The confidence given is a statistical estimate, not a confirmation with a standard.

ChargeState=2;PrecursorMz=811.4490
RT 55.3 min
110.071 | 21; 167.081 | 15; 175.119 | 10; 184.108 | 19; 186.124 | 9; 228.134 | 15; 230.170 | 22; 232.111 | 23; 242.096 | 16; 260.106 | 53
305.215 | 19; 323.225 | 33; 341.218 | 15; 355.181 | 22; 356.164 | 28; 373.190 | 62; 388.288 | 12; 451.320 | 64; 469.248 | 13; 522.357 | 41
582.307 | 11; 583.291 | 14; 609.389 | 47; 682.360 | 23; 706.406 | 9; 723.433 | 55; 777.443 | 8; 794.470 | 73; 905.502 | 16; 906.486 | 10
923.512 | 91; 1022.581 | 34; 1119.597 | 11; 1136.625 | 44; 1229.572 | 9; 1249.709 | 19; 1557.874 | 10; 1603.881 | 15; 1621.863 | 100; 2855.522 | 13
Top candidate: QMLLNVEANSAK[+304.2071]
Probability correct: 99%
Also possible: none in contention
Chemical formula: C63[13C]7H121N17[15N]2O22S | Monoisotopic mass: 1620.8830 Da | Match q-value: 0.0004 | From protein: Fibronectin type III and SPRY domain-containing protein 1 (Fsd1, A0A9K3Y875) | Protein's organism: Rattus norvegicus
What each peak is: {"228.134": "int. LN", "232.111": "a2", "242.096": "b2-H2O", "260.106": "b2", "305.215": "cleaved tag", "341.218": "int. LLN", "355.181": "b3-H2O", "356.164": "b3-NH3", "373.190": "b3", "451.320": "y1", "469.248": "b4-NH3", "522.357": "y2", "582.307": "b5-H2O", "583.291": "b5-NH3", "609.389": "y3", "682.360": "b6-NH3", "706.406": "y4-NH3", "723.433": "y4", "777.443": "y5-NH3", "794.470": "y5", "905.502": "y6-H2O", "906.486": "y6-NH3", "923.512": "y6", "1022.581": "y7", "1119.597": "y8-NH3", "1136.625": "y8", "1249.709": "y9"}

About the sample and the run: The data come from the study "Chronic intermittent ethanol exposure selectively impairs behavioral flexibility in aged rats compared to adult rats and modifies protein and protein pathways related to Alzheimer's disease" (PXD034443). Organism(s): Rattus norvegicus. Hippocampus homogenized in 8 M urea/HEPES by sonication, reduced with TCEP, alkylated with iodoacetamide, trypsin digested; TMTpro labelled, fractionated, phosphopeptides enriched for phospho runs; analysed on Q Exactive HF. Sample details: material: hippocampus; time: young adult (8 weeks old at start); tmt mix: ethanol gavage and water gavage rats; fraction: 21. The digesting enzyme was trypsin. The instrument was Q Exactive HF.